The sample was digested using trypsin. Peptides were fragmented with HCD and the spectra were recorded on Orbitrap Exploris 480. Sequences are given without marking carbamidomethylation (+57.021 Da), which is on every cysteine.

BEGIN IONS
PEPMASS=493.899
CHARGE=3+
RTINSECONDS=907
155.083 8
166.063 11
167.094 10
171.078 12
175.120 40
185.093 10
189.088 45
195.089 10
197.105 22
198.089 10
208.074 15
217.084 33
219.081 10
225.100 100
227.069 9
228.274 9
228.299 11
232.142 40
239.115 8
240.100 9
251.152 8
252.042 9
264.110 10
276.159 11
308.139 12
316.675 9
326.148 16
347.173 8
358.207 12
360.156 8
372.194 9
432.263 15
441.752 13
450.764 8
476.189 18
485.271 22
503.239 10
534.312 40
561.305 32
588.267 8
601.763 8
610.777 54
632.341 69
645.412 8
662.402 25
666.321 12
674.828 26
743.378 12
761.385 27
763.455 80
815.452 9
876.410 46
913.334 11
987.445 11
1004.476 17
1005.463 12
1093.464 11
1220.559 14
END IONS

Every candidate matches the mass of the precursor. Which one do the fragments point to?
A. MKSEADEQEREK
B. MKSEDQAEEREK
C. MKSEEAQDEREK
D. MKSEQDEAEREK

D. In terms of matched b and y ions, the counts are 8 for A, 10 for B, 8 for C and 13 for D.

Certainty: 99%
Identified fragments:
m/z 276.159: y2
m/z 432.263: y3
m/z 561.305: y4
m/z 632.341: y5
m/z 316.675: y5²⁺
m/z 761.385: y6
m/z 876.410: y7
m/z 1004.476: y8
m/z 1220.559: y10
m/z 610.777: y10²⁺
m/z 674.828: y11²⁺
m/z 347.173: b3
m/z 360.156: b6²⁺
m/z 743.378: y6-H2O
m/z 372.194: y6-H2O²⁺
m/z 987.445: y8-NH3
m/z 601.763: y10-H2O²⁺
m/z 666.321: y11-NH3²⁺